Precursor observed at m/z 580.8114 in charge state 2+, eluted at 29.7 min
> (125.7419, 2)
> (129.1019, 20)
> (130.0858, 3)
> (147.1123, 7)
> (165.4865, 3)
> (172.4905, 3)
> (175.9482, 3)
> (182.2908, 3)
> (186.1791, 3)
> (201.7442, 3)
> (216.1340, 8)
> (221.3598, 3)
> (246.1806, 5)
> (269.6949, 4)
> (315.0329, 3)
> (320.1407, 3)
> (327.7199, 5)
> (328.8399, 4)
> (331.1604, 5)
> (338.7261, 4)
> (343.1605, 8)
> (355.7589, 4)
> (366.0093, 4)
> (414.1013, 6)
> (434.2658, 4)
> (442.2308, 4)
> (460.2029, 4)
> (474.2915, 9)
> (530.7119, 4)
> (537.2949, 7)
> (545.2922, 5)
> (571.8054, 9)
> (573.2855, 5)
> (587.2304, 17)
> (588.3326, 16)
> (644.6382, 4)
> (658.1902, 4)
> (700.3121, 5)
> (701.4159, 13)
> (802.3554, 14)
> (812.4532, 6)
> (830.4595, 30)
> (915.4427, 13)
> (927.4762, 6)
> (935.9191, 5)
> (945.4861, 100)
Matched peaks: y1 +K at 147.11 | y2 +V at 246.18 | y4 +DL at 474.29 | y5 +N at 588.33 | y6 +I at 701.42 | y7 +E at 830.46 | y8 +D at 945.49 | y9^2 +K at 537.29 | b2 +SK at 216.13 | b3 +D at 331.16 | b4 +E at 460.20 | b5 +I at 573.29 | b7 +ND at 802.36 | b8 +L at 915.44 | y1-H2O at 129.10 | y1-NH3 at 130.09 | y7-H2O at 812.45 | y8-H2O at 927.48 | a5 at 545.29 | p-H2O^2 at 571.81 | internal-IND at 343.16 | internal-NDLV at 442.23
Call: SKDEINDLVK
Certainty: high, 99%
Other possibilities: n/a
Modifications: none; Precursor mass error: -0.2 ppm; Intensity explained: 74%; Cleavages seen: 9 of 9; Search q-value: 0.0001; Order not fixed by the main ion series: none

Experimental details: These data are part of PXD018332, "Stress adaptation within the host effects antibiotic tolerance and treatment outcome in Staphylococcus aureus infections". The material is from Staphylococcus aureus. Conditions of this sample: extract: insoluble protein fraction, trypsin digest. Protein cleavage by trypsin. Instrument used: Q Exactive.